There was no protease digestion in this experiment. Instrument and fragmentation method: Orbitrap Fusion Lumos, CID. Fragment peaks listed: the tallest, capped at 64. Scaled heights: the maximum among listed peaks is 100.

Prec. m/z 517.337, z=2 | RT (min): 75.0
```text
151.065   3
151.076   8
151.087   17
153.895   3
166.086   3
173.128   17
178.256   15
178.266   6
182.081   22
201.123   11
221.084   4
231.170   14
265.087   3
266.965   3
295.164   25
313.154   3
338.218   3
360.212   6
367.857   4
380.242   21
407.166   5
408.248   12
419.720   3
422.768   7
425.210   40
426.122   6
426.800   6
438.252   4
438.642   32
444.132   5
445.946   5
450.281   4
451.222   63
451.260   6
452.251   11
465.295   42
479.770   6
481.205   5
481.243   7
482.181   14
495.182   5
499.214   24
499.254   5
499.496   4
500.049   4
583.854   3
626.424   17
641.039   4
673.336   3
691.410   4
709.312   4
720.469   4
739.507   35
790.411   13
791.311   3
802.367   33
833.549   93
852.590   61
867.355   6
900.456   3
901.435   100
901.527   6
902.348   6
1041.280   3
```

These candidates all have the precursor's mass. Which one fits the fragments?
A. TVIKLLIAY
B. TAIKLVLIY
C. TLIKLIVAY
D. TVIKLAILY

Final answer: D, TVIKLAILY. For the b and y ions, the match counts are 6 for A, 7 for B, 3 for C and 10 for D.

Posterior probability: 99%
Annotated peaks: a2 (173.128); y1 (182.081); b2 (201.123); y2 (295.164); y3 (408.248); b8²⁺ (426.800); b6 (626.424); y6 (720.469); b7 (739.507); y7 (833.549); b8 (852.590)